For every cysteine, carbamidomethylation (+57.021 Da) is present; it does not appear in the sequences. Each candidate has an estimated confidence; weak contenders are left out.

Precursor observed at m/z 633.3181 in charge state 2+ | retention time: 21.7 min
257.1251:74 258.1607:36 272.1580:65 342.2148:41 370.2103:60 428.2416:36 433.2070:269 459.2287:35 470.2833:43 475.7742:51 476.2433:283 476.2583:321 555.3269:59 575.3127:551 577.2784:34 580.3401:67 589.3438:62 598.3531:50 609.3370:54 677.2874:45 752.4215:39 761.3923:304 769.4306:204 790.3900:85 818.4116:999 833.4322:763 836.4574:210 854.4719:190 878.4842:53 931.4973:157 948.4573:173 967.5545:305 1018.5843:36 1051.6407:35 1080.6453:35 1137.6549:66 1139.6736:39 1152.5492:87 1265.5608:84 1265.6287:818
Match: IGFDPM(+15.99)LPGFR
P(correct): 99%
Modified residues: oxidation on M6
Theoretical neutral mass: 1264.6274 Da
Share of listed intensity explained: 39%
Cleavages seen: 5 of 10
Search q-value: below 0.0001
From protein: Acetylornithine and succinylornithine aminotransferase (Amuc_0872, B2UQH0)
Identified fragments:
257.1251 74 ?
258.1607 36 ?
272.1580 65 ?
342.2148 41 ?
370.2103 60 ?
428.2416 36 ?
433.2070 269 b4
459.2287 35 y4-NH3
470.2833 43 ?
475.7742 51 ?
476.2433 283 ?
476.2583 321 y4
555.3269 59 ?
575.3127 551 ?
577.2784 34 ?
580.3401 67 ?
589.3438 62 y5
598.3531 50 ?
609.3370 54 ?
677.2874 45 ?
752.4215 39 ?
761.3923 304 ?
769.4306 204 y7-CH4SO
790.3900 85 ?
818.4116 999 ?
833.4322 763 y7
836.4574 210 ?
854.4719 190 ?
878.4842 53 ?
931.4973 157 ?
948.4573 173 y8
967.5545 305 ?
1018.5843 36 ?
1051.6407 35 ?
1080.6453 35 ?
1137.6549 66 ?
1139.6736 39 ?
1152.5492 87 y10
1265.5608 84 ?
1265.6287 818 precursor
Further peaks fit a co-eluting peptide: AANIGKPTTLIGWVDSVR/3 at m/z 633.35, with b3 at 257.1251; b4 at 370.2103; y4 at 476.2433; b6 at 555.3269; y5 at 575.3127; y6 at 761.3923; y7 at 818.4116; b9 at 854.4719; y8 at 931.4973; b10 at 967.5545; b11 at 1080.6453; b12 at 1137.6549

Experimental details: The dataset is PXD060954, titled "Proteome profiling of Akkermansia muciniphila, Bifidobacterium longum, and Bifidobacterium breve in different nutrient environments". Origin (species): Akkermansia muciniphila ATCC BAA-835. The study asks how glycans shape growth and protein expression of Akkermansia muciniphila, Bifidobacterium breve and Bifidobacterium longum in monoculture and pairwise co-culture. Cultures were grown anaerobically for 24 h in BHI base medium alone or with glucose + N-acetylglucosamine, mucin or arabinoxylan, with three biological replicates each, and analysed by label-free proteomics. Sample details: strain: ATCC BAA-835; treatment: monoculture; medium: BHI base medium; material: cell pellet; time: 24 h. The peptides result from digestion with trypsin. These spectra were measured on timsTOF Pro.